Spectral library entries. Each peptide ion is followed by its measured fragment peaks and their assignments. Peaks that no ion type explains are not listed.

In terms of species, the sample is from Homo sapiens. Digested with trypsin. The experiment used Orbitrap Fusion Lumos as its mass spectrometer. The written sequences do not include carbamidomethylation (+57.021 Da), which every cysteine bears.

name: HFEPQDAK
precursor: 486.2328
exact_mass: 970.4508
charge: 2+
mz_array: [110.072, 129.102, 130.087, 147.113, 201.124, 218.150, 257.140, 285.136, 396.170, 414.181, 558.291, 669.324, 687.342, 754.311, 834.401]
intensity_array: [999, 523, 185, 439, 136, 585, 296, 411, 247, 231, 421, 151, 139, 178, 334]
annotation: ["immonium H", "y1-H2O", "y1-NH3", "y1", "y2-NH3", "y2", "a2", "b2", "b3-H2O", "b3", "y5", "y6-H2O", "y6", "b6", "y7"]
Confidence: 0.99

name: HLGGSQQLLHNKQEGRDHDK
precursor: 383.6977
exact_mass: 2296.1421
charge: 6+
mz_array: [101.071, 110.072, 129.102, 130.087, 147.113, 223.156, 251.150, 252.109, 253.092, 262.140, 290.161, 308.171, 364.178, 365.194, 399.199, 434.214, 452.225, 455.221, 483.727, 613.800]
intensity_array: [122, 999, 249, 141, 114, 370, 570, 112, 116, 111, 259, 230, 48, 275, 142, 85, 56, 99, 62, 51]
annotation: ["immonium Q", "immonium H", "y1-H2O", "y1-NH3", "y1", "a2", "b2", "internal-HN", "internal-DH", "y2", "b3-H2O", "b3", "y6 2+", "b4", "y3", "b5-H2O", "b5", "y11 3+", "y8-H2O 2+", "y10 2+"]
Confidence: 0.99